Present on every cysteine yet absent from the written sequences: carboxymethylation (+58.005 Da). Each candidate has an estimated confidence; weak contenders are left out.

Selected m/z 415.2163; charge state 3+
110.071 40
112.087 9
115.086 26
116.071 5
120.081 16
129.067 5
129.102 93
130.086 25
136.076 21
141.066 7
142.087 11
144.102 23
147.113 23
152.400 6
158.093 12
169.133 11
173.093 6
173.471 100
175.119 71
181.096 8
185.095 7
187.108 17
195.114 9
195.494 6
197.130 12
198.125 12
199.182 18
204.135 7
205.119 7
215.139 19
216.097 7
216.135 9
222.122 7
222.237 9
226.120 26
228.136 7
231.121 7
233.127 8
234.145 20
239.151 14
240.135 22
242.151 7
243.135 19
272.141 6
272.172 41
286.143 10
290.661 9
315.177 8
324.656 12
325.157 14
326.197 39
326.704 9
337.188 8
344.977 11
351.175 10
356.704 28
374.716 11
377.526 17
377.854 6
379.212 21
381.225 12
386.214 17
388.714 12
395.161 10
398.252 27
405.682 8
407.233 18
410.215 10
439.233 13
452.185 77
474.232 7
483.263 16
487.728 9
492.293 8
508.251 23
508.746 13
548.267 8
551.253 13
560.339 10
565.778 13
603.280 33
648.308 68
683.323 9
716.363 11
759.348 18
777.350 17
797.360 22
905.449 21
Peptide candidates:
* LPQKEPVGCSK | 0.99
Modified residues: only the fixed ones | Calculated monoisotopic mass: 1242.6278 Da | Matched intensity: 31% | Bonds covered: 9 of 10 | Taxon: Homo sapiens | Observed mass: 1242.627 Da | Residues whose order the peaks leave open: P2-Q3
Peak annotations: 129.102 is y1-H2O, 130.086 is y1-NH3, 147.113 is y1, 216.135 is y2-H2O, 234.145 is y2, 324.656 is y6(2+), 377.526 is y10(3+), 395.161 is y3, 452.185 is y4, 483.263 is internal-PQKE, 508.251 is y9-H2O(2+), 508.746 is y9-NH3(2+), 551.253 is y5, 565.778 is y10(2+), 648.308 is y6, 759.348 is y7-H2O, 777.350 is y7, 905.449 is y8

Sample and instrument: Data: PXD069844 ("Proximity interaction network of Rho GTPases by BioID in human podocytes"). The biological material was derived from Homo sapiens. Recorded for this sample: material: immortalized podocytes, streptavidin pulldown; treatment: BioID bait Cdc42; genotype: wild type. Proteolysis was carried out with trypsin. Acquisition was done on Orbitrap Fusion.